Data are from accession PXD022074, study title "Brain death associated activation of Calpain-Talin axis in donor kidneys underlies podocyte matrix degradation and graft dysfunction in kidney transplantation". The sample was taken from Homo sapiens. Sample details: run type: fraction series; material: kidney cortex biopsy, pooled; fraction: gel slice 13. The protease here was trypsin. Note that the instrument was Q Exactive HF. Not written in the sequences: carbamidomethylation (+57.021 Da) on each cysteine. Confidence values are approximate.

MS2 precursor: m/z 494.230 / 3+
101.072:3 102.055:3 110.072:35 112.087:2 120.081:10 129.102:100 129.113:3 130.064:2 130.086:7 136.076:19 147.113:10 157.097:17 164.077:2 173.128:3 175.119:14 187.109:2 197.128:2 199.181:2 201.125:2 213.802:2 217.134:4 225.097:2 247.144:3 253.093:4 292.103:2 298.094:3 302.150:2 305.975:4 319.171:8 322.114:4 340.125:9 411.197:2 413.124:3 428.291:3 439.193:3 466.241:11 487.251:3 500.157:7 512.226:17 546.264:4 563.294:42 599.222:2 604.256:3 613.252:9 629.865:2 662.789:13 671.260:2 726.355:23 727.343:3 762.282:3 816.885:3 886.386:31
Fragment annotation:
175.119,y1
319.171,y3
466.241,y4
563.294,y5
726.355,y6
886.386,y7
512.226,y8^2
613.252,y10^2
662.789,y11^2
157.097,b2
546.264,y5-NH3
604.256,y10-H2O^2
129.102,a2
187.109,int VS
225.097,int DH-CO
253.093,int DH
298.094,int HC
322.114,int SDH-H2O
340.125,int SDH
413.124,int DHC
439.193,int VSDH
500.157,int SDHC
110.072,H immonium
112.087,R-NH3 immonium
120.081,F immonium
129.113,R immonium
136.076,Y immonium
Best candidate: GVVSDHCYPFSGR
Chance of being right: 90%
Calculated monoisotopic mass: 1479.6565 Da
Matched intensity: 84%
Backbone bonds with an ion: 9 of 12
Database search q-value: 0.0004
Taxon: Homo sapiens
Measured neutral mass: 1479.668 Da